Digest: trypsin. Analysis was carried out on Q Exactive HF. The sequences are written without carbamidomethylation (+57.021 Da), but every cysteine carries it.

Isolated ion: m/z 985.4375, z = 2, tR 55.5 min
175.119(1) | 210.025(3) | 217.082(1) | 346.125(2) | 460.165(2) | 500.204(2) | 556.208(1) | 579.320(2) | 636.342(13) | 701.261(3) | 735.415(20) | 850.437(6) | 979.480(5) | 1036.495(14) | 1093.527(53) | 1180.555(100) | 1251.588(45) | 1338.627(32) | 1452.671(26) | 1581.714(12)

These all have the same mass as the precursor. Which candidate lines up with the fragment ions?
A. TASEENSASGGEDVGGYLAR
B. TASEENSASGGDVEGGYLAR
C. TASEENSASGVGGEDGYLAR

A - TASEENSASGGEDVGGYLAR. Matched ions (b and y): 13 for A, 11 for B and 9 for C.

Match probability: 0.99
Ions assigned: 175.119 y1; 217.082 int. SE; 346.125 int. SEE; 460.165 int. SEEN; 500.204 b5-H2O; 579.320 y5; 636.342 y6; 701.261 b7-H2O; 735.415 y7; 850.437 y8; 979.480 y9; 1036.495 y10; 1093.527 y11; 1180.555 y12; 1251.588 y13; 1338.627 y14; 1452.671 y15; 1581.714 y16